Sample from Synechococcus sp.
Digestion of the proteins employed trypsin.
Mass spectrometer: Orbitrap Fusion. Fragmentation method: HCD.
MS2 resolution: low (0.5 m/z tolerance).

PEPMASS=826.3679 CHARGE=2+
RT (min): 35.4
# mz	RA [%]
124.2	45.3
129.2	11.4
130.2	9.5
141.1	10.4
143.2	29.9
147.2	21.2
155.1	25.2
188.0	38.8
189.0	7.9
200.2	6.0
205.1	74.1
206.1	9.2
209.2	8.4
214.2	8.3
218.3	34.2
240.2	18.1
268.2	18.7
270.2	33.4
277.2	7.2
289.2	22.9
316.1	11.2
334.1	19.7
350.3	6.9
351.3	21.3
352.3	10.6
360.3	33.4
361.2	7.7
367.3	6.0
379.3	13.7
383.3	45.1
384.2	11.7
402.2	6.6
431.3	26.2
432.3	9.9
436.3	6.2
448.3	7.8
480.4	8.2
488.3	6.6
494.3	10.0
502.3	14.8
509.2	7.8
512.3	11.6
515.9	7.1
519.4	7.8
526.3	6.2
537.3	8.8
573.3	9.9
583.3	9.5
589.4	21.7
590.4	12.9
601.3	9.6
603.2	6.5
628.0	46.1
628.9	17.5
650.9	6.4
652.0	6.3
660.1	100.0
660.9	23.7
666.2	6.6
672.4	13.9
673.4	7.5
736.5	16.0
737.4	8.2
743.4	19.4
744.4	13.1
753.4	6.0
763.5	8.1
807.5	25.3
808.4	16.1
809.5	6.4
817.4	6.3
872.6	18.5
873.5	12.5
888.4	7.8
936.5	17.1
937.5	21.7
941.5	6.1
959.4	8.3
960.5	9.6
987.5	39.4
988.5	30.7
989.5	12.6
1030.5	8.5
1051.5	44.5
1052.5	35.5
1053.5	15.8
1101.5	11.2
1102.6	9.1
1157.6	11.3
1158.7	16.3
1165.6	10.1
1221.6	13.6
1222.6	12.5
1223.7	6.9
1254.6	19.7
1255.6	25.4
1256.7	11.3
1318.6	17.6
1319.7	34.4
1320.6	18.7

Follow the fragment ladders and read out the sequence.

The neutral mass of the precursor (m/z 826.3679, 2+) is 1650.721 Da.

Stepping through the y ions from the C-terminus, beginning from water plus a proton (19.018):
y1 147.2: +128.2 = K/Q
y2 218.3: +71.1 = A
y3 289.2: +70.9 = A
y4 360.3: +71.1 = A
y? 737.4: +377.1 = a gap (residues unknown)
y? 808.4: +71.0 = A
y? 936.5: +128.1 = K/Q
y? 1051.5: +115.0 = D
y? 1221.6: +170.1 = possibly A + V, or G + L/I
y? 1318.6: +97.0 = P
The last y ion falls 333.1 short of MH+, which corresponds to possibly F + W, or M(+15.99) + W

Series: b; read from: N-terminus; start: a proton (1.007):
b2 205.1: +204.1 = possibly F + G, or G + M(+15.99)
b3 334.1: +129.0 = E
b4 431.3: +97.2 = P
b5 488.3: +57.0 = G
b6 601.3: +113.0 = L/I

Combined: [204.1 Da]EPGLD(K/Q)A[377.1 Da]AAA(K/Q). These steps give only the mass of each gap. Mass does not tell L from I, so L stands for either.

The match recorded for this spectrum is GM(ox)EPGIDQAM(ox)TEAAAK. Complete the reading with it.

204.1 = GM(ox) (calculated 204.057)
377.1 = M(ox)TE (calculated 377.126)
Calculated mass 1650.723 Da; observed 1650.721 Da.

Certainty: 0.99
Annotated peaks: y1 +K = 147.2, y2 +A = 218.3, y3 +A = 289.2, y4 +A = 360.3, y7 +M(ox)TE = 737.4, y8 +A = 808.4, y9 +Q = 936.5, y10 +D = 1051.5, y10^2+ = 526.3, y12 +GI = 1221.6, y13 +P = 1318.6, y13^2+ = 660.1, b2 +GM(ox) = 205.1, b3 +E = 334.1, b4 +P = 431.3, b5 +G = 488.3, b6 +I = 601.3, y1-H2O = 129.2, y2-H2O = 200.2, y13-H2O^2+ = 650.9, b3-H2O = 316.1, b6-H2O = 583.3, a6 or y6-NH3 = 573.3, prec-H2O^2+ = 817.4, y4 isotope = 361.2, b4 isotope = 432.3, y8 isotope = 809.5, y10 isotope = 1052.5, y12 isotope = 1222.6